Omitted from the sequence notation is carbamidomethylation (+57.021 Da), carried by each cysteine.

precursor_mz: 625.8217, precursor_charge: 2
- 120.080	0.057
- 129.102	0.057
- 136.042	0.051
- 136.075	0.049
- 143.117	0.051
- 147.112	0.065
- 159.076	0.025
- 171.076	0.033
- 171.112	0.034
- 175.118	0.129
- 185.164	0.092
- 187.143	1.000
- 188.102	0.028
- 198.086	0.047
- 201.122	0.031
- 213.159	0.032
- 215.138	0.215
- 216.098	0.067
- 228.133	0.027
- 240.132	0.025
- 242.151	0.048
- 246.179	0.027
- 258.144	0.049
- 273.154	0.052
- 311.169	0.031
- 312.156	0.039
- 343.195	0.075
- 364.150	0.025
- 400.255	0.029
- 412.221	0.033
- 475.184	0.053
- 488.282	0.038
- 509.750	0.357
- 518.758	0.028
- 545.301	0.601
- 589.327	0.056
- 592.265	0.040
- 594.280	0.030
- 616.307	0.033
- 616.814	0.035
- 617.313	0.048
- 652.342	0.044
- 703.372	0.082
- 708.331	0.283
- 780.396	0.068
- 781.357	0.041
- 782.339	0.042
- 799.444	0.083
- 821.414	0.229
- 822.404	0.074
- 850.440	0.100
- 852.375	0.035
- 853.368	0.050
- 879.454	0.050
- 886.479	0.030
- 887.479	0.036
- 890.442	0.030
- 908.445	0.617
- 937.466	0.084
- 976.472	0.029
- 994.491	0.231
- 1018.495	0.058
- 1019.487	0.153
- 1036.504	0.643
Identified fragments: {"187.143": "a2", "1036.504": "y9", "908.445": "y8", "545.301": "y5", "509.750": "y9-H2O²⁺", "708.331": "y6", "821.414": "y7", "215.138": "b2", "175.118": "y1", "343.195": "b3", "216.098": "int(QS)", "1018.495": "y9-H2O", "273.154": "y5²⁺", "617.313": "parent-NH3²⁺", "242.151": "int(IQ)", "198.086": "int(QS-H2O)", "616.814": "parent-H2O²⁺", "412.221": "b4-H2O", "201.122": "int(SL)", "890.442": "y8-H2O", "518.758": "y9²⁺", "188.102": "int(QS-CO)", "364.150": "int(SLM(diox))"}
Best match: TIQSLM(diox)PSSVR (90%)
Mods: dioxidation on M6
Molecular formula: C51H91N15O19S
Theoretical neutral mass: 1249.6336 Da
Precursor mass error: -3.8 ppm
Source protein: Guanyl-specific ribonuclease pgl-3 (pgl-3, G5EBV6)
Organism: Caenorhabditis elegans

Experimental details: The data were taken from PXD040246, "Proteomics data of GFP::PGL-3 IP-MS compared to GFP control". In terms of species, the sample is from Caenorhabditis elegans. The sample: material: embryos; treatment: heat stress (26 °C); extract: GFP-Trap immunoprecipitation. Proteins were digested with trypsin. The instrument was Orbitrap Exploris 480, and the fragmentation method was HCD.